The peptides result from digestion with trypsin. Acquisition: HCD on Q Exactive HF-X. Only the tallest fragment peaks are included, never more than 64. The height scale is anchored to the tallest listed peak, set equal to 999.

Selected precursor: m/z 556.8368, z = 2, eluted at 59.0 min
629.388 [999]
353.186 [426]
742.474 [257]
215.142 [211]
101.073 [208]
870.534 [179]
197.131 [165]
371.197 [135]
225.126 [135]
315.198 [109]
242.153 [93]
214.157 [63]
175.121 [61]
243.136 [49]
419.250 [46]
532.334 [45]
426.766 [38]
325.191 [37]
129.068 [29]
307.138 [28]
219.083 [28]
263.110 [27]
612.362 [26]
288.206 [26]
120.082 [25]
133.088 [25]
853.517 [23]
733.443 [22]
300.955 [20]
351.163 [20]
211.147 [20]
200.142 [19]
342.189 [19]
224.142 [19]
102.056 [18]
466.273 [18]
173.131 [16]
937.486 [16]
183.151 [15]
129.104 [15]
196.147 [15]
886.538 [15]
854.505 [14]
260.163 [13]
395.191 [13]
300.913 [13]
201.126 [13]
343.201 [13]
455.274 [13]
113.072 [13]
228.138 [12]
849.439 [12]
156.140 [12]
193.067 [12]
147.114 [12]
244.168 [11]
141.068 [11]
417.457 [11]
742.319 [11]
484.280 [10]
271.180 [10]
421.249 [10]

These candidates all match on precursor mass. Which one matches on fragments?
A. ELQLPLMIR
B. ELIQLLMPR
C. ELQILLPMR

The answer is A, ELQLPLMIR. Matched b and y ions by option: 11 for A, 6 for B and 8 for C.

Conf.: 99%
Peak labels: immonium Q at 101.073; a1 at 102.056; y1 at 175.121; int(LP-CO) at 183.151; int(LP) at 211.147; int(LQ-CO) at 214.157; a2 at 215.142; b2-H2O at 225.126; int(LQ) at 242.153; b2 at 243.136; y2-NH3 at 271.180; y2 at 288.206; y5 2+ at 315.198; int(PLM) at 342.189; a3 at 343.201; b3-H2O at 353.186; b3 at 371.197; y3 at 419.250; int(LPLM) at 455.274; b4-H2O at 466.273; b4 at 484.280; y4 at 532.334; y5-NH3 at 612.362; y5 at 629.388; y6 at 742.474; y7 at 870.534